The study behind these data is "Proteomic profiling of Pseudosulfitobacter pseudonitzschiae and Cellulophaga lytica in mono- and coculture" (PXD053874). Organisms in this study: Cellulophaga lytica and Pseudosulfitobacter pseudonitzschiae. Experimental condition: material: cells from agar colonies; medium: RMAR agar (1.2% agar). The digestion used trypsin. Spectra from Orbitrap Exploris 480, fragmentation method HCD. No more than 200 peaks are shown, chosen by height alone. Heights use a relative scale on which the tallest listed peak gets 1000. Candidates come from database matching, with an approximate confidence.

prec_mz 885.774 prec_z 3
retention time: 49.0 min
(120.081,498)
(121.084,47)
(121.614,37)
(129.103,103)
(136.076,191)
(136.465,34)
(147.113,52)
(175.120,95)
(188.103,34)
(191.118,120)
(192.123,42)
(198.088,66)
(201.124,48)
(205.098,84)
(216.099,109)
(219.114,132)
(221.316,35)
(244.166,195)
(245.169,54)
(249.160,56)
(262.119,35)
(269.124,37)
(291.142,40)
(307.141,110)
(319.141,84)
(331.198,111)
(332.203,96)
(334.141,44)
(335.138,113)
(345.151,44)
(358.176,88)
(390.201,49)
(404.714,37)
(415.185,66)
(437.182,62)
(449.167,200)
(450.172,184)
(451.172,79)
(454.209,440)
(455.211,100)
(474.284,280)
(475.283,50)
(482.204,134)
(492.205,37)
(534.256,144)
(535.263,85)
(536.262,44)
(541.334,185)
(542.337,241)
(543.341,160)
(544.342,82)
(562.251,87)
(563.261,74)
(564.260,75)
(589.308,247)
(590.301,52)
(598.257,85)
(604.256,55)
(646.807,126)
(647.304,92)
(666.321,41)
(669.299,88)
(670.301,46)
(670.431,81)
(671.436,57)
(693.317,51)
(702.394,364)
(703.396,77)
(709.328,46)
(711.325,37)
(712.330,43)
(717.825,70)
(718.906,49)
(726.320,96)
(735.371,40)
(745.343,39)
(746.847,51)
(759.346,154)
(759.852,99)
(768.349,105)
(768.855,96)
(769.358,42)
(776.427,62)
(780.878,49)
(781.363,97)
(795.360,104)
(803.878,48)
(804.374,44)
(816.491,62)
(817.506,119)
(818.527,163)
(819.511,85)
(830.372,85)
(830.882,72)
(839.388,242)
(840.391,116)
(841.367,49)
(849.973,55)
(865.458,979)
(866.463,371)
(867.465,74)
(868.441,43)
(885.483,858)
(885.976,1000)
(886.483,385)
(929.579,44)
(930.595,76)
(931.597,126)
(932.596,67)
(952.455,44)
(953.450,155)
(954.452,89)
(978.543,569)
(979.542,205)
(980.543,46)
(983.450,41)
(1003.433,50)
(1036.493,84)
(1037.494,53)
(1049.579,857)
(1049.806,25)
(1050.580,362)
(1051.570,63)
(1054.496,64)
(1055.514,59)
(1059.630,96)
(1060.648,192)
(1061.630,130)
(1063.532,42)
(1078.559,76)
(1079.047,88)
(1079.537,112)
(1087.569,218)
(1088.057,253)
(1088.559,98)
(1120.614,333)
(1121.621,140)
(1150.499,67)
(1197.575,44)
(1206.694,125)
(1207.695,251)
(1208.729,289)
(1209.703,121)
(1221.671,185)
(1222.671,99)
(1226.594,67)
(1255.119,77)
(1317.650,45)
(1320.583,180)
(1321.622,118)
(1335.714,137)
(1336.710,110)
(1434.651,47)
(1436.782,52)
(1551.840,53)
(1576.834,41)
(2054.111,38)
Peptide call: FGGGYPFSHEAGINTAAIYLDWLR
Chance of being right: 0.99
Modified residues: none
Formula: C125H175N31O34
Theoretical neutral mass: 2654.2918 Da
Backbone bonds with an ion: 18 of 23
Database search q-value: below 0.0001
Protein match: ATP-grasp fold domain protein, DUF201-type (Celly_2615, F0R9T7)
Position in protein: 289-312
Protein's organism: Cellulophaga lytica
Precursor neutral mass: 2654.300 Da
Peak identities: y1 +R (175.120), y3 +WL (474.284), y4 +D (589.308), y5 +L (702.394), y6 +Y (865.458), y7 +I (978.543), y8 +A (1049.579), y9 +A (1120.614), y10 +T (1221.671), y11 +N (1335.714), y14 +AGI (1576.834), y19 2+ (1087.569), b2 +FG (205.098), b3 +G (262.119), b4 +G (319.141), b5 +Y (482.204), b7 +PF (726.320), b11 (1150.499), b12 2+ +G (604.256), b14 +IN (1434.651), b14 2+ (717.825), b15 2+ +T (768.349), b16 2+ +A (803.878), b17 2+ +A (839.388), y19-H2O 2+ (1078.559), y19-NH3 2+ (1079.047), b15-H2O 2+ (759.346), b17-H2O 2+ (830.372), a5 (454.209), internal NT-CO (188.103), internal NT-H2O (198.088), internal NT (216.099), internal GGGY (335.138), internal NTAA (358.176), internal PFSHEA (669.299), imm(F) (120.081), imm(Y) (136.076), imm(F) iso1 (121.084), a5 iso1 (455.211), y3 iso1 (475.283), internal PFSHEA iso1 (670.301), y5 iso1 (703.396), b15-H2O 2+ iso1 (759.852), b15 2+ iso1 (768.855), b15 2+ iso2 (769.358), b16 2+ iso1 (804.374), y6 iso1 (866.463), y6 iso2 (867.465), y7 iso1 (979.542), y7 iso2 (980.543), y8 iso1 (1050.580), y9 iso1 (1121.621), y10 iso1 (1222.671), y11 iso1 (1336.710)